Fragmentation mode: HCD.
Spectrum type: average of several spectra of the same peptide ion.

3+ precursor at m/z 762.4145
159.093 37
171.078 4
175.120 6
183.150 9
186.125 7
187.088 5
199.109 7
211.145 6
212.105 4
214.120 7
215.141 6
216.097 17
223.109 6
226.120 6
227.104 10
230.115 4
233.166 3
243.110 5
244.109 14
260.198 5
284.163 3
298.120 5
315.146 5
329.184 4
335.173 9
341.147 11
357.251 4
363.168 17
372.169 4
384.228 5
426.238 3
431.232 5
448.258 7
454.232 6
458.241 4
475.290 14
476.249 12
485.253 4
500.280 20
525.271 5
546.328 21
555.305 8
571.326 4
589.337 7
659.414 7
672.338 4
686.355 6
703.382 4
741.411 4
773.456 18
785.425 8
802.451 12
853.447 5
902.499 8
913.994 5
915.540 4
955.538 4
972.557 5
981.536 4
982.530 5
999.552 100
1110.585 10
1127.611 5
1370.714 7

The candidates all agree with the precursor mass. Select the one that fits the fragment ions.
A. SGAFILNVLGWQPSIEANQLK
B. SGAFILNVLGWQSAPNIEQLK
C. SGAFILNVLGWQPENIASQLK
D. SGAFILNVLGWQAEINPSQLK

The answer is SGAFILNVLGWQPENIASQLK, option C. Ion types: b and y; matched: 14 for A, 13 for B, 18 for C and 14 for D.

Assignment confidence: almost certain, 99%
Fragment assignments: y2 (260.198) | y4 (475.290) | y5 (546.328) | y6 (659.414) | y7 (773.456) | y8 (902.499) | y9 (999.552) | y9++ (500.280) | y10 (1127.611) | y12 (1370.714) | b3 (216.097) | b4 (363.168) | b5 (476.249) | b6 (589.337) | b7 (703.382) | b8 (802.451) | b9 (915.540) | b10 (972.557) | y9-H2O (981.536) | y9-NH3 (982.530) | y10-NH3 (1110.585) | y10-H2O++ (555.305) | b5-H2O (458.241) | b6-H2O (571.326) | b7-NH3 (686.355) | b8-NH3 (785.425) | b10-NH3 (955.538) | a4 (335.173) | a5 (448.258) | int NV-CO (186.125) | int PE-CO (199.109) | int NV (214.120) | int QP (226.120) | int PE (227.104) | int GW (244.109) | int WQ (315.146) | int SQL (329.184) | int PEN (341.147) | int GWQ (372.169) | int NVLG (384.228) | int PENI (454.232) | int LGWQ (485.253) | int PENIA (525.271) | imm(W) (159.093)